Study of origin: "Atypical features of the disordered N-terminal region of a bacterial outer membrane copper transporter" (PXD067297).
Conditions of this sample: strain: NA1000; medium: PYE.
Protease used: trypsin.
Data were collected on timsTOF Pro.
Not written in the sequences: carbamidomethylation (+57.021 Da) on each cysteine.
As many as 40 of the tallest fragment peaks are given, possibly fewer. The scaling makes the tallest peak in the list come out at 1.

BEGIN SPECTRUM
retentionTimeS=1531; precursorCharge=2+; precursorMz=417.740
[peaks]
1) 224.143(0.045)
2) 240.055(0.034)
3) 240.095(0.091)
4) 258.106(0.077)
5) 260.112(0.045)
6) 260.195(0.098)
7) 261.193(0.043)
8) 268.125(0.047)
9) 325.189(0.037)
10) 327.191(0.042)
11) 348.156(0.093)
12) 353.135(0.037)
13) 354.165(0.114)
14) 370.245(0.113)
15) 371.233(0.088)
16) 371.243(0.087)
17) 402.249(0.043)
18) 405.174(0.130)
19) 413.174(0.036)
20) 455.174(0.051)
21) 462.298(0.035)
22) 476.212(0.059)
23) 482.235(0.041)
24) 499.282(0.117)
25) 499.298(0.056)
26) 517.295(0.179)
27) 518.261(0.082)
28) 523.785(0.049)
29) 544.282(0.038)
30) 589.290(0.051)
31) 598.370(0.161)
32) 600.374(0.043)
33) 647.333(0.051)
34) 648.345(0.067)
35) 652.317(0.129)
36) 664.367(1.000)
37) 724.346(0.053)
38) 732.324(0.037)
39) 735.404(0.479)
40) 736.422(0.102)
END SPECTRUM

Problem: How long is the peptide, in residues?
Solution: Residue count: 7.

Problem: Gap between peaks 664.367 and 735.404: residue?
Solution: The gap amounts to 71.037; the matching residue is alanine (A) at residue mass 71.037.

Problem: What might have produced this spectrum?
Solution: VAFEQLK
Match probability: 98%
Alternative assignments: none

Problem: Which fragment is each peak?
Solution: y2+ 260.195, y4+ 517.295, y5+ 664.367, y6+ 735.404, y3-H2O+ 370.245, y3-NH3+ 371.233, y4-H2O+ 499.282, y5-NH3+ 647.333, int(AFE) 348.156, int(FEQ) 405.174, int(AFEQ) 476.212, int(FEQL) 518.261